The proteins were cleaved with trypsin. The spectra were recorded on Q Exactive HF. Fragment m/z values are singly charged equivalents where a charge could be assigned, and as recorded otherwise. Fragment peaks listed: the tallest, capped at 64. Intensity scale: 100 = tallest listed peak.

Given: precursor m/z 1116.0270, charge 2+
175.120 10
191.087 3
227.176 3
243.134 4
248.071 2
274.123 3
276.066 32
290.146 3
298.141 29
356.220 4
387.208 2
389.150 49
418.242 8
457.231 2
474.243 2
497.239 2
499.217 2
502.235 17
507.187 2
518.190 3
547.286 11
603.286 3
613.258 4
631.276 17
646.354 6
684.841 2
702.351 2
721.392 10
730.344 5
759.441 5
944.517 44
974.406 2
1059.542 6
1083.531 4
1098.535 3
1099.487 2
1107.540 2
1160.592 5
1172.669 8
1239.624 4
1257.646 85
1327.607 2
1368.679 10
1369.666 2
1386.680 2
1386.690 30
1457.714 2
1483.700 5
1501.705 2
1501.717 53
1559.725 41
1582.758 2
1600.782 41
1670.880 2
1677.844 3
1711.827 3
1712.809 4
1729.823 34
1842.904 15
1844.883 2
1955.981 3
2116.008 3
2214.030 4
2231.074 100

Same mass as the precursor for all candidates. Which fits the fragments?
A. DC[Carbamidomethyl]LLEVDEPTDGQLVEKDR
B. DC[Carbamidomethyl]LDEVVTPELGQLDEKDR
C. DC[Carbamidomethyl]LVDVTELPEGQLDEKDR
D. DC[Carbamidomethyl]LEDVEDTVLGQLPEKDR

The answer is A.

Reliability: very strong
Fragment annotation: 1257.65 = y11, 1501.72 = y13, 389.15 = b3, 944.52 = y8, 1600.78 = y14, 1729.82 = y15, 276.07 = b2, 1386.69 = y12, 631.28 = b5, 502.24 = b4, 1842.90 = y16, 547.29 = y4, 175.12 = y1, 1368.68 = y12-H2O, 418.24 = y3, 646.35 = y5, 1059.54 = y9, 730.34 = b6, 1483.70 = y13-H2O, 1160.59 = y10, 759.44 = y6, 613.26 = b5-H2O, 356.22 = int(LLE), 1239.62 = y11-H2O, 1712.81 = y15-NH3, 243.13 = int(LE), 290.15 = y2, 1955.98 = y17, 1711.83 = y15-H2O, 603.29 = a5, 227.18 = int(LL), 2116.01 = y18, 274.12 = int(C[Carbamidomethyl]L), 702.35 = a6, 1369.67 = y12-NH3, 499.22 = int(PTDGQ), 684.84 = y12-H2O²⁺, 248.07 = a2, 387.21 = int(C[Carbamidomethyl]LL), 457.23 = int(LEVD), 474.24 = a4, 974.41 = b8, 1582.76 = y14-H2O